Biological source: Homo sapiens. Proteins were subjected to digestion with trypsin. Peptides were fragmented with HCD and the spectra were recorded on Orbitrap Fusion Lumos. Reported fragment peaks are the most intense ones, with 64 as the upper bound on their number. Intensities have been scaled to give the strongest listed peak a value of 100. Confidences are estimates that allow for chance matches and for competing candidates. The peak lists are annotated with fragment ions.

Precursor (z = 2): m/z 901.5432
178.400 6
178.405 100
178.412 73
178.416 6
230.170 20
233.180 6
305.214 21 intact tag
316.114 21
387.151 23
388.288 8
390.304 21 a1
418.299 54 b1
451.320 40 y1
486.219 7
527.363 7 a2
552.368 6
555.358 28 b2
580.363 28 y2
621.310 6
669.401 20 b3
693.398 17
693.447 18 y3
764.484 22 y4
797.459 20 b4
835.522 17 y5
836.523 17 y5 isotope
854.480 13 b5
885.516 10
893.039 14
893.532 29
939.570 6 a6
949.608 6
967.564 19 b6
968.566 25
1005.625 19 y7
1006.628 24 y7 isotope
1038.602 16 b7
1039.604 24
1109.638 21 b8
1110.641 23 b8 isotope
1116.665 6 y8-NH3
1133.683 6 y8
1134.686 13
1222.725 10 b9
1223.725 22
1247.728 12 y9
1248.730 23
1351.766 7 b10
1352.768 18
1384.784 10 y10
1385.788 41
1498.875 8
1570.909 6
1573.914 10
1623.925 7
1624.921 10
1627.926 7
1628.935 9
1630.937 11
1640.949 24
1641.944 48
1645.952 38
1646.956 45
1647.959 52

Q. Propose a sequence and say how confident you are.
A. [TMTpro]-IHNQGLAAIEK[TMTpro]
Match confidence: 99%

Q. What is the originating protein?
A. Cullin-1 (CUL1, Q13616), residues 344 to 354.